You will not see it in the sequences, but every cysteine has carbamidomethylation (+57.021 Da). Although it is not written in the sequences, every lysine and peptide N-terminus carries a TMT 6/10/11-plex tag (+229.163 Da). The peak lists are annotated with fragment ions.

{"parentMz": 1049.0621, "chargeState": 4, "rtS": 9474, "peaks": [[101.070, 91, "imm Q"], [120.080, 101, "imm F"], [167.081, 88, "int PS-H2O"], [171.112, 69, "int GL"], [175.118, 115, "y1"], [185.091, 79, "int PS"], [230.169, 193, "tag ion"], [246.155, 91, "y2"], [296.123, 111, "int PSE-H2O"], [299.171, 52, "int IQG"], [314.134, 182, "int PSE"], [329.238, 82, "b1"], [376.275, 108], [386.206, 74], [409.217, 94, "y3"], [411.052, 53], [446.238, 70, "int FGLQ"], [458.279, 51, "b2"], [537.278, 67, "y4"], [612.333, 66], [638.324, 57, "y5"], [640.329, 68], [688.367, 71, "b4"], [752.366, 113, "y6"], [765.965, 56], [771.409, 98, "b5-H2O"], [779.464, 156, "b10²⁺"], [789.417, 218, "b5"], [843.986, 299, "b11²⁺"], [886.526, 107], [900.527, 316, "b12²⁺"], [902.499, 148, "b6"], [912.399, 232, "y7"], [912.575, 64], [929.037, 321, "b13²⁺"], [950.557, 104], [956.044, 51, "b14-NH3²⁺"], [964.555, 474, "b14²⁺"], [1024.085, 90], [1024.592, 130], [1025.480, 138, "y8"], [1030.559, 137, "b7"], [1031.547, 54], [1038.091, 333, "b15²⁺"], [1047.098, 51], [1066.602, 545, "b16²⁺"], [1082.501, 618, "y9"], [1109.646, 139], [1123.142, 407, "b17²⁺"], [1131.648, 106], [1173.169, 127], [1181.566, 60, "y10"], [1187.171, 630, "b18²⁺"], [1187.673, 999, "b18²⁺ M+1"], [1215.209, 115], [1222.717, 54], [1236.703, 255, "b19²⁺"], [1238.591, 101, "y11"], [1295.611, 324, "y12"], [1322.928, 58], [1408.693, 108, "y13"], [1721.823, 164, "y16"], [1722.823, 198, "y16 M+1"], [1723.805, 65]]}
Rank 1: VEETTIQGLKELGAFGLQVPSELGGVGLCNTQYAR
Est. probability: 0.99
Close rivals: none
PTMs: only the fixed ones
Formula: C179[13C]8H304N46[15N]2O58S
Protein: Very long-chain specific acyl-CoA dehydrogenase, mitochondrial (ACADVL, A0ABI7XNW4)
Location: 128-162
Organism: Felis catus
Neutral mass: 4192.219 Da
Stretches of unproven order: E3-T4, G8-K10, P20-E22

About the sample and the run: The sample material stems from Felis catus. The sample: material: kidney cortex. The proteins were cleaved with trypsin. Which instrument? Orbitrap Fusion Lumos.